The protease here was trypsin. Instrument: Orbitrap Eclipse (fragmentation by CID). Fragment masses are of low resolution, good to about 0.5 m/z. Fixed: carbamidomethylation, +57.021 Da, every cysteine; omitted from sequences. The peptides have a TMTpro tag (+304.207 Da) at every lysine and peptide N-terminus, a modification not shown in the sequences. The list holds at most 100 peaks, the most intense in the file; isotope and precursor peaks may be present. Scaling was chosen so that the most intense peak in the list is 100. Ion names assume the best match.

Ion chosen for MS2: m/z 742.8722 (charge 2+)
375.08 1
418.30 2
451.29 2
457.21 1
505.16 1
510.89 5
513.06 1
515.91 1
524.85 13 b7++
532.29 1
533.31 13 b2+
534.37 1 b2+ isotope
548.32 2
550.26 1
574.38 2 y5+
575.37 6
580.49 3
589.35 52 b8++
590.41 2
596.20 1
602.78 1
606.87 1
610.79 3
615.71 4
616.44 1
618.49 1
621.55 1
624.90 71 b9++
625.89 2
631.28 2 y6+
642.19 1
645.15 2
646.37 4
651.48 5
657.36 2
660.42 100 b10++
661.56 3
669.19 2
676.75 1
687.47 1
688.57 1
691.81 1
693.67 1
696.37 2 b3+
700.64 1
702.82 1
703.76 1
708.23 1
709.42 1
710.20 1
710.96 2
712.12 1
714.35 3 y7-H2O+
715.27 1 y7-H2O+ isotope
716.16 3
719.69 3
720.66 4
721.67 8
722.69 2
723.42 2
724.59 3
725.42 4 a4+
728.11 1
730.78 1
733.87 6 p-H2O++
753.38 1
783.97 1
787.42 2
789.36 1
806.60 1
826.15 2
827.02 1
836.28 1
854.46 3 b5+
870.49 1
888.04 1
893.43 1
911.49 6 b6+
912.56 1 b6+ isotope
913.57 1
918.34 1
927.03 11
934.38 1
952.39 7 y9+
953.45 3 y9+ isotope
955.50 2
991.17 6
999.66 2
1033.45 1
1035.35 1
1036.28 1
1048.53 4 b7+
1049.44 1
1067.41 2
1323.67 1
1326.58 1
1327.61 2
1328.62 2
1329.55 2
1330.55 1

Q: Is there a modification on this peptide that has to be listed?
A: No modifications to list.

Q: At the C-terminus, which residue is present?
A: It is phenylalanine (F).

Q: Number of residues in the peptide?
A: Residue count: 11.

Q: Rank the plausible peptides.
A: IDYGTGHEAAF
Estimated confidence: 99%

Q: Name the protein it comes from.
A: Serine/threonine-protein phosphatase 2A activator (PTPA, Q15257), residues 184 to 194.

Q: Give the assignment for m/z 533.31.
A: m/z 533.31 is due to b2+, that is, the first 2 residues (ID), charge 1+.